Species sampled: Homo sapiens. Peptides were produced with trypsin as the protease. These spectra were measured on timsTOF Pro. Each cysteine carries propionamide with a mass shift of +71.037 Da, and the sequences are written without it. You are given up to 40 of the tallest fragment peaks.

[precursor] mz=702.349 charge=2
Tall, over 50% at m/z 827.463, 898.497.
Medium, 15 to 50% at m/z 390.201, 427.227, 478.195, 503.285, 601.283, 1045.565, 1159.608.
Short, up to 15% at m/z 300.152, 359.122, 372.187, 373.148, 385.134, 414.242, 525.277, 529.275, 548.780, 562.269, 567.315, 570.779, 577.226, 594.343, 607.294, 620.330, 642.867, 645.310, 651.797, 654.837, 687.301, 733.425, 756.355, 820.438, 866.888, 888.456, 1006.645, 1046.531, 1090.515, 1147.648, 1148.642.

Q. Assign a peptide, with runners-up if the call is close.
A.
* DEGGFAPNILENK (firm)

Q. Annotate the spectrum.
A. 359.122 -> b4; 372.187 -> y3-H2O; 390.201 -> y3; 414.242 -> y7^2+; 503.285 -> y4; 567.315 -> internal-PNILE; 577.226 -> b6; 827.463 -> y7; 898.497 -> y8; 1045.565 -> y9; 1159.608 -> y11

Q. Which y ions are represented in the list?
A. y3, y4, y7, y8, y9 and y11.

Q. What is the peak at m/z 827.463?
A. m/z 827.463 = y7; the last 7 residues (PNILENK), charge 1+.

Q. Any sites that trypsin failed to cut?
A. None were missed.